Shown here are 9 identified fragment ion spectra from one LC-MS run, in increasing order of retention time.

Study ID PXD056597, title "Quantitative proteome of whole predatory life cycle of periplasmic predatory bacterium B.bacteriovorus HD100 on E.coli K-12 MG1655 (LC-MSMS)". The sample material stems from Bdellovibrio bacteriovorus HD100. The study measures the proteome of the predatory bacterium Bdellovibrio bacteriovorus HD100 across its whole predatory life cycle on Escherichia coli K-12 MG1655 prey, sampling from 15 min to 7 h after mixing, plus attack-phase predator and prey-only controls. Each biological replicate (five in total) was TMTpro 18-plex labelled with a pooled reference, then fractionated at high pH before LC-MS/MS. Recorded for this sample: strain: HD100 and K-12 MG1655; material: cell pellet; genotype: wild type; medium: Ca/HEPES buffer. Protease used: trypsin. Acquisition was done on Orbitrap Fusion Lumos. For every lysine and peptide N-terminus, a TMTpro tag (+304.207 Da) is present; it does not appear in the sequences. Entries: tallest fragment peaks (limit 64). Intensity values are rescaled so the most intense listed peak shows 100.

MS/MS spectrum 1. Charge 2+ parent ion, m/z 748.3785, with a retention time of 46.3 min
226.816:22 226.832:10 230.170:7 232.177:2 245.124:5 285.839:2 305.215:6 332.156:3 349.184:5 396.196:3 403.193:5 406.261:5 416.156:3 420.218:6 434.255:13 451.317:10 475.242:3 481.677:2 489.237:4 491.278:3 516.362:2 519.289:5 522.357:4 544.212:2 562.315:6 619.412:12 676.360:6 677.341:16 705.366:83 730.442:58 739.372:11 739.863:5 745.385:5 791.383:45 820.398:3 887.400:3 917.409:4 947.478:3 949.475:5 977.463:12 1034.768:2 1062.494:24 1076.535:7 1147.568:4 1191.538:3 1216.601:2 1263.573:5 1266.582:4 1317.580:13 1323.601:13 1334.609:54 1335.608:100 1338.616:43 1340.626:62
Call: EGANDWVASSR - 0.99
Peak identities: y6 at 705.366 | b5 at 791.383 | y10 at 1062.494 | b1 at 434.255 | b6 at 977.463 | p-H2O++ at 739.372 | b7 at 1076.535 | b4 at 676.360 | b3 at 562.315 | tag ion at 305.215 | y4 at 420.218 | y5 at 519.289 | y3 at 349.184 | p-NH3++ at 739.863 | a1 at 406.261 | y2-NH3 at 245.124 | a6 at 949.475 | y4-NH3 at 403.193 | b8 at 1147.568 | y8-NH3 at 917.409 | b2 at 491.278 | y7 at 820.398 | internal NDW at 416.156 | y3-NH3 at 332.156 | b9-H2O at 1216.601

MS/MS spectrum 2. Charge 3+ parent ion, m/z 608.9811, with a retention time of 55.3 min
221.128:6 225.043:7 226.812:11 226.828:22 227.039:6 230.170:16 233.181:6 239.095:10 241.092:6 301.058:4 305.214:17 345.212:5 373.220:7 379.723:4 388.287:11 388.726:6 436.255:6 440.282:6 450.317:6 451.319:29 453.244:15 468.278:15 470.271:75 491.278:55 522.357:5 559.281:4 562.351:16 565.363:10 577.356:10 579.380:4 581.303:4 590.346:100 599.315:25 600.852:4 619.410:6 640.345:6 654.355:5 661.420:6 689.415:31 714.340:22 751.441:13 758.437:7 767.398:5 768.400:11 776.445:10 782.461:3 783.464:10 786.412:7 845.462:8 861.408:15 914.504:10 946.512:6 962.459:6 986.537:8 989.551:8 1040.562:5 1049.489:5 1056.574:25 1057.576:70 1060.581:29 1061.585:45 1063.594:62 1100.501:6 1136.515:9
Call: GEVVSSTFDEPPTR - 0.99
Peak identities: b3 at 590.346 | y4 at 470.271 | b2 at 491.278 | b4 at 689.415 | y5 at 599.315 | y6 at 714.340 | tag ion at 305.214 | a3 at 562.351 | y7 at 861.408 | y4-NH3 at 453.244 | b5 at 776.445 | y10 at 1136.515 | b6-H2O at 845.462 | b5-H2O at 758.437 | y3 at 373.220 | y8 at 962.459 | a4 at 661.420 | b7-H2O at 946.512 | y9 at 1049.489 | y5-H2O at 581.303

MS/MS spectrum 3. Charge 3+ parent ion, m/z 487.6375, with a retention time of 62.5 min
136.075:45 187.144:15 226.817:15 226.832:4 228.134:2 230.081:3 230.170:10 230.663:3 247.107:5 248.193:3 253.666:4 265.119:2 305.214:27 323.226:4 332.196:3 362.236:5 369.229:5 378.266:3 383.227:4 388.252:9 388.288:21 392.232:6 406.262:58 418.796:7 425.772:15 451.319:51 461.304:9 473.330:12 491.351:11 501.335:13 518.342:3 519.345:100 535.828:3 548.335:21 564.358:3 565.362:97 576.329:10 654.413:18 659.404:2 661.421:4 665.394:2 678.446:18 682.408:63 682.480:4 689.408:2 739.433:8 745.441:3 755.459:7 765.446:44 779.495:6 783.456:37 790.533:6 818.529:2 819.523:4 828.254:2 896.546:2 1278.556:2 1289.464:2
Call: TLYTLNK - 0.99
Peak identities: b2 at 519.345 | y2 at 565.362 | b3 at 682.408 | b1 at 406.262 | y1 at 451.319 | Imm-Y at 136.075 | b4-H2O at 765.446 | b4 at 783.456 | tag ion at 305.214 | y2-NH3 at 548.335 | a3 at 654.413 | y3 at 678.446 | b2-H2O at 501.335 | a2 at 491.351 | a4 at 755.459 | y4 at 779.495 | internal YT-H2O at 247.107 | y3-NH3 at 661.421 | a1 at 378.266 | b5 at 896.546 | internal YT at 265.119 | internal LN at 228.134

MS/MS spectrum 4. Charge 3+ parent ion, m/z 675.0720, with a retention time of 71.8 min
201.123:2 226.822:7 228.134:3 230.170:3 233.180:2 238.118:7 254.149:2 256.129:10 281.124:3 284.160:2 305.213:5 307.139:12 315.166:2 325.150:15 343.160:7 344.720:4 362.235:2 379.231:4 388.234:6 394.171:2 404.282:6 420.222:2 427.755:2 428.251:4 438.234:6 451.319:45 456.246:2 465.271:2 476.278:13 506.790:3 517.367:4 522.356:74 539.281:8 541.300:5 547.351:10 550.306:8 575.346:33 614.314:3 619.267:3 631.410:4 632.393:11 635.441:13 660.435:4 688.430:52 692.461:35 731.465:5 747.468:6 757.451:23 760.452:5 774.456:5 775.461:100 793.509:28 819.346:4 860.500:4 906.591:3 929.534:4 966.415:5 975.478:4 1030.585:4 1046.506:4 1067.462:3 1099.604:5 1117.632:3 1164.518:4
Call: GNVLSPGTSLTGIAK - 0.99
Peak identities: b5 at 775.461 | y2 at 522.356 | b4 at 688.430 | y1 at 451.319 | y4 at 692.461 | b3 at 575.346 | y5 at 793.509 | b5-H2O at 757.451 | y3 at 635.441 | b2 at 476.278 | internal PGT at 256.129 | a3 at 547.351 | internal SPGT at 343.160 | internal PGT-H2O at 238.118 | a5 at 747.468 | tag ion at 305.213 | b9-H2O at 1099.604 | b7 at 929.534 | b8 at 1030.585 | a4 at 660.435 | y6 at 906.591 | internal PGTSL at 456.246 | internal LS at 201.123 | b1 at 362.235
Probable co-eluting peptide: VLNEM[Oxidation]AADDALSEAVR (3+, m/z 675.35): b2 at 517.367 | b3 at 631.410 | b4 at 760.452 | y9 at 975.478 | y10 at 1046.506

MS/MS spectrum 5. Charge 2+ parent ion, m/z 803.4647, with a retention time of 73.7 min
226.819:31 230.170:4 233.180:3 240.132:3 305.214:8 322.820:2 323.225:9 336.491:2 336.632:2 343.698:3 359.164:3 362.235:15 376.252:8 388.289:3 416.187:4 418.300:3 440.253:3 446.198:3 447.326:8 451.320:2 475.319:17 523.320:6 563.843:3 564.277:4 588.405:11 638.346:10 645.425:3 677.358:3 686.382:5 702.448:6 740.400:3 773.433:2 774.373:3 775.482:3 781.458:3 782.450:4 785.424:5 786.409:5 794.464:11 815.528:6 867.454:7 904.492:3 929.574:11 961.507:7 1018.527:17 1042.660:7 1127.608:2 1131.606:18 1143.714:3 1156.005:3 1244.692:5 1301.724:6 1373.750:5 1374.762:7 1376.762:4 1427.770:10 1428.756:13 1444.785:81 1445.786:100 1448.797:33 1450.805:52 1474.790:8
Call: GILGGLNITSGGSR - 0.99
Peak identities: y12 at 1131.606 | b2 at 475.319 | y11 at 1018.527 | b1 at 362.235 | b3 at 588.405 | p-H2O++ at 794.464 | b7 at 929.574 | tag ion at 305.214 | a2 at 447.326 | y10 at 961.507 | b8 at 1042.660 | b5 at 702.448 | b6 at 815.528 | y13 at 1244.692 | y6 at 564.277 | b9 at 1143.714 | y7 at 677.358 | y5-NH3 at 446.198 | y8-NH3 at 774.373 | y4-NH3 at 359.164 | b4 at 645.425 | y9 at 904.492

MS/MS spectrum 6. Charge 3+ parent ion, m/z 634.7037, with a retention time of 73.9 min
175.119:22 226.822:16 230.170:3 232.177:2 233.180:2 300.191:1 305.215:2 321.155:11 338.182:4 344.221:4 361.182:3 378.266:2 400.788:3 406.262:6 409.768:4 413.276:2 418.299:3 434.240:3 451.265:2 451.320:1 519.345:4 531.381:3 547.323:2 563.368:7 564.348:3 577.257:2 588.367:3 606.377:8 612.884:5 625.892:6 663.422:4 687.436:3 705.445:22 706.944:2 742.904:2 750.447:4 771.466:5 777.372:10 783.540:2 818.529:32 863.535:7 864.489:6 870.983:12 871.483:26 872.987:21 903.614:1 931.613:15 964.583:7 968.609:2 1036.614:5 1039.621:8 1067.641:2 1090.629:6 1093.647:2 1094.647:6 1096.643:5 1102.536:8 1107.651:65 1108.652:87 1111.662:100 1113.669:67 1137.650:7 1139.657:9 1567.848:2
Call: LLIRPLDVTSEADR - 0.90
Peak identities: y1 at 175.119 | y7 at 777.372 | y10 at 1102.536 | b7++ at 563.368 | b13++ at 864.489 | b11++ at 771.466 | b9++ at 663.422 | b2 at 531.381 | y3 at 361.182 | b4++ at 400.788 | b1 at 418.299 | tag ion at 305.215 | b4-NH3 at 783.540 | y13++ at 742.904 | b10++ at 706.944 | y5 at 577.257
Probable co-eluting peptide: TISVLIYR (2+, m/z 634.90): y2 at 338.182 | y3 at 451.265 | b2 at 519.345 | y4 at 564.348 | b3 at 606.377 | b4 at 705.445 | y6 at 750.447 | b5 at 818.529 | y7 at 863.535 | b6 at 931.613

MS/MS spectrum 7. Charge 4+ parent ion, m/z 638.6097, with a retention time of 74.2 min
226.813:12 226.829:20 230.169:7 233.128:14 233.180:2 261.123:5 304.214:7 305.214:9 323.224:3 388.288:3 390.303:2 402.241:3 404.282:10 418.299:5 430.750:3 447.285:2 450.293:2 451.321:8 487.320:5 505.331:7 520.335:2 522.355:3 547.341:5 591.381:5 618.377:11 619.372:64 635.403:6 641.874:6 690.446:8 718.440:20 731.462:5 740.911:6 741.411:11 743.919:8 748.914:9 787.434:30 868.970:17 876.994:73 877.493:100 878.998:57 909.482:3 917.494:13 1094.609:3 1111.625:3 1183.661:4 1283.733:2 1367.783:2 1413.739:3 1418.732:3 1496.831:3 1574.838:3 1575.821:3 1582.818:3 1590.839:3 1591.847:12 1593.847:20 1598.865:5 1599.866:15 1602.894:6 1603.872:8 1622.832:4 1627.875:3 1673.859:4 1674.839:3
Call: VTNVPYSGFNESVVFKR - 0.99
Peak identities: b3 at 619.372 | y11++ at 787.434 | b4 at 718.440 | y12++ at 868.970 | y13++ at 917.494 | b1 at 404.282 | tag ion at 305.214 | y10++ at 743.919 | a4 at 690.446 | b2 at 505.331 | y2++ at 304.214 | y8++ at 641.874 | b2-H2O at 487.320 | a3 at 591.381 | y6++ at 520.335

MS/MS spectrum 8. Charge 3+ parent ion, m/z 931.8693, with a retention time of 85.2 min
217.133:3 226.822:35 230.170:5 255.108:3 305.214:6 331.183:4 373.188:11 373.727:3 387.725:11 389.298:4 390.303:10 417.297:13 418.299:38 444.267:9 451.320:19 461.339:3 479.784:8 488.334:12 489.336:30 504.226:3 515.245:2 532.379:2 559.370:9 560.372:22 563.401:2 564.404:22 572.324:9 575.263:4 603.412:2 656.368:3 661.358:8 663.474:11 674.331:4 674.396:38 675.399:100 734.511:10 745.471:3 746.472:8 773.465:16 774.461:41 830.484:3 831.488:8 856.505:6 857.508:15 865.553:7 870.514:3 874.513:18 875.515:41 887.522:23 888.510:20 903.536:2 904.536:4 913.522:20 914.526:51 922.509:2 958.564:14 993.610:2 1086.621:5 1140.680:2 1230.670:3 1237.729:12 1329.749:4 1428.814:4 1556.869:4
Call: NQNIIAQGSVVQPFQMAVIK - 0.99
Peak identities: b5 at 887.522 | y2 at 564.404 | y1 at 451.320 | b6 at 958.564 | y8 at 1237.729 | y3 at 663.474 | y4 at 734.511 | b3 at 661.358 | y5 at 865.553 | tag ion at 305.214 | b7 at 1086.621 | b12 at 1556.869 | b11 at 1428.814 | b10 at 1329.749 | b9 at 1230.670 | y6 at 993.610 | y7 at 1140.680

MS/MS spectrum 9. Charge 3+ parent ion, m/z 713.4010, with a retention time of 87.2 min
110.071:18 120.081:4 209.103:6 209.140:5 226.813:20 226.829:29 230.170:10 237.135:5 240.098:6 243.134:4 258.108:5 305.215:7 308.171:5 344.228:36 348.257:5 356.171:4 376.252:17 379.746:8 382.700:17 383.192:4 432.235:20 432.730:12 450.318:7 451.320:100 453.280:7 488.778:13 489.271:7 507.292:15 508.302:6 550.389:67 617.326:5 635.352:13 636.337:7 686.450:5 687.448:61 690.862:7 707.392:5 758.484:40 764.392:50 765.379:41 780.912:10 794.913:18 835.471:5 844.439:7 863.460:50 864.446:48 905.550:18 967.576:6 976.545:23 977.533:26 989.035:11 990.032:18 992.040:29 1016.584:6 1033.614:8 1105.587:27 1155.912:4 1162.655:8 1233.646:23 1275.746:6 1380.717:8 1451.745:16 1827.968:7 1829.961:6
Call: TPRVFQSYM[Oxidation]GSLK - 0.90
Peak identities: y1 at 451.320 | b4 at 758.484 | y7 at 1105.587 | y8 at 1233.646 | b5 at 905.550 | b4++ at 379.746 | b6 at 1033.614 | y9 at 1380.717 | tag ion at 305.215 | y9++ at 690.862 | b5++ at 453.280 | b12++ at 844.439 | b6-NH3 at 1016.584 | b6-H2O++ at 508.302 | y8++ at 617.326 | p-H2O+++ at 707.392 | Imm-F at 120.081